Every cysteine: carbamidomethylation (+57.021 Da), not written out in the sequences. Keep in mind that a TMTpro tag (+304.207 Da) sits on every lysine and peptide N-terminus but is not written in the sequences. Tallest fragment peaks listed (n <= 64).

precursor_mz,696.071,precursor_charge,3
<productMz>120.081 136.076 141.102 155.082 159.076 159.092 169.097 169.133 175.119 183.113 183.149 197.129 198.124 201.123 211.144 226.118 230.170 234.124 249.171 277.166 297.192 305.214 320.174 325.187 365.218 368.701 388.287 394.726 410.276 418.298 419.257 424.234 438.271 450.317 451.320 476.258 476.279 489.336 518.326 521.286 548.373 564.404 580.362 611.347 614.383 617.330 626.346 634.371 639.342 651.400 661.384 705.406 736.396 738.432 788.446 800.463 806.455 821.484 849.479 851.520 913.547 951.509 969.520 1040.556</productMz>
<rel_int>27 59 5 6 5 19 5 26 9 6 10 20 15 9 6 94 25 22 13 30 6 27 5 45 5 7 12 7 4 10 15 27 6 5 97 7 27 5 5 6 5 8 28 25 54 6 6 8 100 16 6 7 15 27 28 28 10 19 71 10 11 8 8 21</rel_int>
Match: NGYPIPQVLWYK [near certain]
Chemical formula: C89[13C]14H154N18[15N]4O23; Monoisotopic mass: 2085.1908 Da; Share of listed intensity explained: 59%; Precursor neutral mass: 2085.191 Da; Residues the ladder does not order: P6-V8
Fragment annotation: 639.342 [b3], 451.320 [y1], 226.118 [internal PQ], 849.479 [b5], 136.076 [Imm-Y], 614.383 [y2], 325.187 [internal PQV], 800.463 [y3], 305.214 [tag ion], 476.279 [b2], 611.347 [a3], 821.484 [a5], 159.092 [Imm-W], 736.396 [b4], 198.124 [internal PQ-CO], 419.257 [b1], 913.547 [y4], 183.149 [internal PI-CO], 211.144 [internal PI], 438.271 [internal IPQV]

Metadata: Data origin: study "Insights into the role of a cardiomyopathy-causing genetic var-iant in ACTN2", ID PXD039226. Species: Mus musculus. Protein cleavage by trypsin. Acquisition was done on Q Exactive HF.